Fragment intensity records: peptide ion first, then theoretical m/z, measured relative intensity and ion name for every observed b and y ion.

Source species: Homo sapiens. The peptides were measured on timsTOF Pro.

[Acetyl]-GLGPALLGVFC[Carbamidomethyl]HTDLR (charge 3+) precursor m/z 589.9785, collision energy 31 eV
	749.895 = 999 = y(13)^2+
	778.406 = 929 = y(14)^2+
	641.337 = 771 = y(5)
	683.353 = 637 = b(13)^2+
	834.948 = 602 = y(15)^2+
	801.367 = 497 = y(6)
	504.278 = 491 = y(4)

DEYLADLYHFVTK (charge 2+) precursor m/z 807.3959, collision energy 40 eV
	408.140 = 999 = b(3)
	245.077 = 732 = b(2)
	794.420 = 566 = y(6)
	1093.568 = 485 = y(9)
	907.504 = 273 = y(7)
	1467.679 = 260 = b(12)
	494.297 = 257 = y(4)
	707.288 = 254 = b(6)
	347.229 = 241 = y(3)
	521.224 = 208 = b(4)
	1120.495 = 172 = b(9)
	1022.531 = 163 = y(8)
	1206.652 = 163 = y(10)
	631.356 = 160 = y(5)
	592.261 = 143 = b(5)
	1267.563 = 114 = b(10)
	1369.715 = 91 = y(11)

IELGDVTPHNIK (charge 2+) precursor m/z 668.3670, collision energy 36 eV
	608.352 = 999 = y(5)
	374.240 = 829 = y(3)
	980.516 = 572 = y(9)
	1093.600 = 559 = y(10)
	528.266 = 465 = b(5)
	808.468 = 446 = y(7)
	709.399 = 415 = y(6)
	1076.537 = 415 = b(10)
	1189.621 = 138 = b(11)

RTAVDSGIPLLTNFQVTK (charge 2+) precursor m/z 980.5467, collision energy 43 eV
	687.342 = 999 = b(7)
	897.479 = 628 = b(9)
	543.289 = 575 = b(5)
	837.446 = 575 = y(7)
	622.356 = 530 = y(5)
	800.426 = 504 = b(8)
	1123.647 = 88 = b(11)

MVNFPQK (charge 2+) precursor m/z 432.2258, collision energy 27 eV
	372.224 = 999 = y(3)
	345.159 = 935 = b(3)
	519.293 = 741 = y(4)
	732.404 = 693 = y(6)
	589.280 = 669 = b(5)
	633.336 = 419 = y(5)

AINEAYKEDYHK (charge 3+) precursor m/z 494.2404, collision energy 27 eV
	648.796 = 999 = y(10)^2+
	691.305 = 523 = y(5)
	562.262 = 451 = y(4)
	819.400 = 382 = y(6)
	982.463 = 362 = y(7)
	705.338 = 291 = y(11)^2+
	591.775 = 258 = y(9)^2+
	527.254 = 245 = y(8)^2+
	1053.500 = 217 = y(8)
	284.172 = 133 = y(2)
	491.735 = 90 = y(7)^2+
	428.214 = 85 = b(4)
	410.203 = 77 = y(6)^2+
	447.235 = 70 = y(3)
	346.156 = 57 = y(5)^2+
	499.251 = 46 = b(5)
	662.314 = 44 = b(6)
	790.409 = 21 = b(7)
	1182.543 = 16 = y(9)

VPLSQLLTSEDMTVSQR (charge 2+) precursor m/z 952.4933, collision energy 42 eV
	721.366 = 999 = y(6)
	390.210 = 936 = y(3)
	1266.599 = 738 = y(11)
	965.436 = 711 = y(8)
	751.471 = 630 = b(7)
	1153.515 = 558 = y(10)
	590.326 = 540 = y(5)
	638.387 = 432 = b(6)
	525.303 = 414 = b(5)
	1594.774 = 396 = y(14)
	1052.468 = 297 = y(9)
	939.551 = 261 = b(9)

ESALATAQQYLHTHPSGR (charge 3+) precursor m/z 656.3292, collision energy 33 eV
	748.374 = 999 = y(13)^2+
	783.892 = 914 = y(14)^2+
	644.325 = 851 = b(7)
	598.302 = 590 = y(10)^2+
	697.850 = 513 = y(12)^2+
	662.331 = 468 = y(11)^2+
	791.391 = 428 = y(7)
	553.284 = 414 = y(5)
	654.332 = 324 = y(6)
	416.225 = 292 = y(4)
	868.424 = 126 = b(16)^2+
	1495.740 = 112 = y(13)
	1067.538 = 99 = y(9)
	904.475 = 50 = y(8)
	840.434 = 40 = y(15)^2+

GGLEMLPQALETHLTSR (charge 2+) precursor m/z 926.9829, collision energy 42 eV
	843.432 = 999 = y(7)
	357.177 = 975 = b(4)
	601.301 = 878 = b(6)
	1139.577 = 685 = b(11)
	488.217 = 677 = b(5)
	714.389 = 572 = y(6)
	1252.664 = 483 = y(11)
	613.342 = 370 = y(5)

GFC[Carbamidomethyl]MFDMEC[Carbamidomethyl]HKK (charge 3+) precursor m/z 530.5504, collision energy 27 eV
	693.277 = 999 = y(10)^2+
	547.742 = 946 = y(8)^2+
	613.262 = 694 = y(9)^2+
	701.340 = 564 = y(5)
	572.297 = 519 = y(4)
	832.380 = 488 = y(6)
	947.407 = 366 = y(7)
	1094.476 = 168 = y(8)

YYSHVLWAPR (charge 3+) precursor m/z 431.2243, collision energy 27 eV
	741.441 = 999 = y(6)
	529.288 = 550 = y(4)
	439.753 = 539 = y(7)^2+
	878.500 = 488 = y(7)
	272.172 = 483 = y(2)
	343.209 = 432 = y(3)
	551.225 = 399 = b(4)
	642.372 = 393 = y(5)
	965.532 = 365 = y(8)

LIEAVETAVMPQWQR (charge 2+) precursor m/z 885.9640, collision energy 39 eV
	1116.562 = 999 = y(9)
	926.519 = 879 = b(9)
	714.368 = 862 = y(5)
	944.477 = 828 = y(7)
	756.414 = 734 = b(7)
	427.255 = 615 = b(4)
	1245.604 = 615 = y(10)
	827.451 = 598 = b(8)
	526.324 = 521 = b(5)
	1415.710 = 521 = y(12)
	845.409 = 504 = y(6)
	1015.514 = 504 = y(8)
	356.218 = 452 = b(3)
	489.257 = 452 = y(3)
	227.175 = 333 = b(2)
	1544.753 = 248 = y(13)

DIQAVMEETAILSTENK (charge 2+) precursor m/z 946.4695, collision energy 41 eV
	428.214 = 999 = b(4)
	875.483 = 709 = y(8)
	787.365 = 679 = b(7)
	1464.725 = 641 = y(13)
	390.198 = 623 = y(3)
	691.362 = 623 = y(6)
	578.278 = 475 = y(5)
	357.177 = 419 = b(3)
	1201.577 = 401 = b(11)
	527.282 = 339 = b(5)
	658.323 = 321 = b(6)
	491.246 = 228 = y(4)

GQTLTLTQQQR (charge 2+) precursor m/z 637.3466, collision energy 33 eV
	660.342 = 999 = y(5)
	431.236 = 923 = y(3)
	874.474 = 807 = y(7)
	773.426 = 480 = y(6)
	559.295 = 388 = y(4)
	971.516 = 256 = b(9)
	1088.606 = 216 = y(9)
	987.558 = 204 = y(8)
	400.219 = 184 = b(4)
	287.135 = 84 = b(3)